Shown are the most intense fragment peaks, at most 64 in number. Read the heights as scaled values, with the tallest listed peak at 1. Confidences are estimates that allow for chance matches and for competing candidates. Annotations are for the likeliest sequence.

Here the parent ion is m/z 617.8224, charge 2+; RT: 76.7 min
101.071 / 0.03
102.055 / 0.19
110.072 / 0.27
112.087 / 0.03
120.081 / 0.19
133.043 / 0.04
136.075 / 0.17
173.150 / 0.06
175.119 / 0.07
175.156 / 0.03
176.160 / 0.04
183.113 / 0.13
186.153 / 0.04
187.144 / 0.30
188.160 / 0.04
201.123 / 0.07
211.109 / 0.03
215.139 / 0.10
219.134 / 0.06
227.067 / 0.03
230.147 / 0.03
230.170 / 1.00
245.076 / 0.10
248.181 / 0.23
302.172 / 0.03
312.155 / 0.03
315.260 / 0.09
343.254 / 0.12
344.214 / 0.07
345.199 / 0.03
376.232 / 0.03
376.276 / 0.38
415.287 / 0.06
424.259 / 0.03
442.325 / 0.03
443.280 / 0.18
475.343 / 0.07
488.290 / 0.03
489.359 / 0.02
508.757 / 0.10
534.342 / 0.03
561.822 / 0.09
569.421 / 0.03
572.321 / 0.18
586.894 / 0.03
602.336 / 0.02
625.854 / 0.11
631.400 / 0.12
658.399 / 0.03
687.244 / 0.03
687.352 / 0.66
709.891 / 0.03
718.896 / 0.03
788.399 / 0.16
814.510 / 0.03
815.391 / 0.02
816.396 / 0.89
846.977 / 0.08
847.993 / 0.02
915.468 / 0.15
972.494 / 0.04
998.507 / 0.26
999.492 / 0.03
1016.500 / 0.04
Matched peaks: y2 219.134 | b2 344.214 | b3 443.280 | b4 572.321 | b5 687.352 | b6 816.396 | b7 915.468 | b8 1016.500 | y2-H2O 201.123 | y3-H2O 302.172 | b8-H2O 998.507 | a3 415.287 | a6 788.399 | imm E 102.055 | whole tag 230.170
Candidate sequences:
- (+229.16)-GGVEDEVTLS	0.99
Theoretical neutral mass: 1233.6292 Da
Mass error: +0.9 ppm
Explained intensity: 52%
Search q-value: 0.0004
From protein: Alpha-2-macroglobulin (A2M, A0ABI7YCN6)
Position in protein: 1083-1092
Cleavage: one end was not made by the enzyme
Stretches of unproven order: G1-G2, L9-S10

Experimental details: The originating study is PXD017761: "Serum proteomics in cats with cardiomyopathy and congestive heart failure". The sample originates from Felis catus. Sample details: material: serum. Digest: trypsin. Data acquired on Q Exactive.